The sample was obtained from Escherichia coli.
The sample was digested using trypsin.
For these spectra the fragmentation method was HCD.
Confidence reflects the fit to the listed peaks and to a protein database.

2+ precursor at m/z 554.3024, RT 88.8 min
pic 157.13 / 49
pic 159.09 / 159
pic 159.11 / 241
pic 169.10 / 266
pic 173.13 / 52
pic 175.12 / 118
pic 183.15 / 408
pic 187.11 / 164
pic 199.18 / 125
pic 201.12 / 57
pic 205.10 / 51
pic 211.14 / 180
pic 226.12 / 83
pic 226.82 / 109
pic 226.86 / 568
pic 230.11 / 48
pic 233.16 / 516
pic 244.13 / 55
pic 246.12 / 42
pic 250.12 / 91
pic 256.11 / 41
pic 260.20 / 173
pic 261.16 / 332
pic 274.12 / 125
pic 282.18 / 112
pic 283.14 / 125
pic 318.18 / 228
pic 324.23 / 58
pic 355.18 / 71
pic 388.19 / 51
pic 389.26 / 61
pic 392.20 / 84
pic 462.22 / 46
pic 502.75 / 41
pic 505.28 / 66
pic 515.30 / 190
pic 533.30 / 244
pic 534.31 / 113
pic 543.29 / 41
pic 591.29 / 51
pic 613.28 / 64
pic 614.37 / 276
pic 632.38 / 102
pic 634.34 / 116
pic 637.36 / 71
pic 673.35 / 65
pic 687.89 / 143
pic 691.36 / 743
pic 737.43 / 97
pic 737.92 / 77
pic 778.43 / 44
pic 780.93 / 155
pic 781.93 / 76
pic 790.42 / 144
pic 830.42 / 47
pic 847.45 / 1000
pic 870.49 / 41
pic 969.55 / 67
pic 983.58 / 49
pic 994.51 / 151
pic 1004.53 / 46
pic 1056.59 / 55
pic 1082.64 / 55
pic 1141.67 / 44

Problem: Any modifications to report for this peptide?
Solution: None.

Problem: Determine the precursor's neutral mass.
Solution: Applying (m/z − 1.00728) × 2 yields 1106.590 Da.

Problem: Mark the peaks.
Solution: 175.12 = y1; 233.16 = a2; 261.16 = b2; 318.18 = b3; 634.34 = y6; 673.35 = y7-H2O; 691.36 = y7; 790.42 = y8; 830.42 = y9-NH3; 847.45 = y9; 994.51 = y10

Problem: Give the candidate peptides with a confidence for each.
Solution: LFGVGTGMGLR
Assignment confidence: 0.99